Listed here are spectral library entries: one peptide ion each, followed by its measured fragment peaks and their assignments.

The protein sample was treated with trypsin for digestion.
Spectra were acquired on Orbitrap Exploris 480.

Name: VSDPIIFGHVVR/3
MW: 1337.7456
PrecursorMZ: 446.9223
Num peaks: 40
120.080 30 F immonium
129.101 13
136.075 11
143.117 5
147.112 5
149.023 13
149.044 21
150.045 7
151.041 4
159.092 5
159.112 9 a2
167.055 18
168.055 5
173.128 6
175.118 15 y1
178.053 5
183.148 22
187.107 7 b2
199.180 6
201.123 7
211.143 16
213.087 5
223.063 8
225.042 6
226.042 6
300.117 7 int. SDP
326.170 7 int. DPI
341.015 12
342.018 24
343.015 20
359.027 48
360.027 100
361.025 70
430.089 9
431.085 10
519.314 7 y9^2
567.333 14 y5
714.401 33 y6
827.483 30 y7
940.572 8 y8
Confidence: almost certain, 99%

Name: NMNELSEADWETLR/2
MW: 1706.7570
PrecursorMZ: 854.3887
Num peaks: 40
120.081 28
129.102 17
136.075 29
147.112 14
157.134 11
159.091 16 W immonium
169.133 10
170.092 14
175.119 30 y1
183.149 11
185.091 10
185.129 10
185.165 13
197.127 9
201.122 11
203.085 13
211.142 10
215.140 11
218.095 9 a2
226.529 39
226.561 100
228.134 10
244.093 19
246.089 14 b2
325.185 10
581.831 9
704.372 19 y5
819.398 11 y6
844.448 9
886.437 11
887.434 15
890.424 10 y7
918.457 9
919.431 10
1019.469 13 y8
1106.519 37 y9
1175.574 11
1219.594 19 y10
1221.578 12
1271.592 10
Confidence: almost certain, 99%

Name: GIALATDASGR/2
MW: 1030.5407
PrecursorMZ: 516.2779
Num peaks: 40
120.080 40
129.066 13
129.102 87
130.086 19
136.075 36
143.081 12
143.118 64 a2
145.097 13
147.112 39
155.081 12
157.133 50
158.092 16 y1-NH3
159.076 13
159.092 13
169.097 14
171.112 59 b2
173.090 22
173.128 31
175.119 100 y1
185.128 34
185.164 17
187.143 21
197.128 14
199.180 22
201.087 14
201.123 30
215.138 21
226.558 63
227.175 12
232.139 12 y2
242.150 45 b3
272.169 14
288.203 17
390.211 14 y4
606.278 29 y6
677.320 52 y7
686.348 16
790.397 25 y8
846.424 14
861.436 28 y9
Confidence: almost certain, 99%

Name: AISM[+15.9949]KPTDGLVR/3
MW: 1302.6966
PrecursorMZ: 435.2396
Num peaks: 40
120.081 35
129.066 8
129.102 100
130.086 11
136.075 49
141.102 16
143.081 15
143.118 25
147.112 29
154.049 15
157.133 75 a2
158.093 13 y1-NH3
159.113 17
171.077 9
171.113 13
173.128 16
175.119 84 y1
178.053 25
185.128 19 b2
185.165 15
197.128 12
201.124 13
210.950 14
218.150 16
219.112 8
226.118 9
226.542 88
226.573 15
235.073 12
235.145 8
244.130 8
272.170 13
341.895 8
444.296 8 y4
560.801 8
657.356 10
660.369 11 y6
700.399 9
757.422 73 y7
885.519 12 y8
Confidence: almost certain, 99%